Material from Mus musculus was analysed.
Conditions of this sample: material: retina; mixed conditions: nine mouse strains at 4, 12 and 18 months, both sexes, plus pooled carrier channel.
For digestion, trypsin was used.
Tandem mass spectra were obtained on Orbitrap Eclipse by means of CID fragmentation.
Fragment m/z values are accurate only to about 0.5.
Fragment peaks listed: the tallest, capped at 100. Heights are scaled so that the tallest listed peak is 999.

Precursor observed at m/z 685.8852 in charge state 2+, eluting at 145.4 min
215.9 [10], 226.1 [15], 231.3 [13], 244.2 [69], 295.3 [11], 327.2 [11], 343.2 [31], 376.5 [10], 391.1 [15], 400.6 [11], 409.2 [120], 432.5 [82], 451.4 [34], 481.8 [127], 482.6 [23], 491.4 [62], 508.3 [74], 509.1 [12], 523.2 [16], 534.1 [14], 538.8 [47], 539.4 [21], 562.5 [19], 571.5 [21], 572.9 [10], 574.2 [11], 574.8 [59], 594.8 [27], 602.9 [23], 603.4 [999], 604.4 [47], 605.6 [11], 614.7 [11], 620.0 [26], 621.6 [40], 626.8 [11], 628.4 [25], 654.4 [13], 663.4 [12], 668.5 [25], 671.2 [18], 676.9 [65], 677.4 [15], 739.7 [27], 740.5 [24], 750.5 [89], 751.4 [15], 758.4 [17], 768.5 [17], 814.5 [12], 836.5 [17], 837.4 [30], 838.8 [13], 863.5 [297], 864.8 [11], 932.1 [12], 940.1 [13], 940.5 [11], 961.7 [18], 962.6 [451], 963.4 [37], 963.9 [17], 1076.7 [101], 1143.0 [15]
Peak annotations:
  603.4 b3
  962.6 b6
  863.5 b5
  409.2 y3
  1076.7 b7
  750.5 b4
  508.3 y4
  676.9 p-H2O++
  491.4 y4-NH3
  509.1 y4 13C
Best candidate: [TMTpro]-ALNFLVNEF, probability 0.99
Formula: C59[13C]7H100N12[15N]2O17 | Precursor error: -0.6 ppm | Bond coverage: 5 of 8 | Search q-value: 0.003 | Protein match: RAB11-binding protein RELCH (Relch, Q148V7) | Location: 258-266 | Observed mass: 1369.756 Da | Termini: one end was not made by the enzyme | Residues the ladder does not order: A1-N3, E8-F9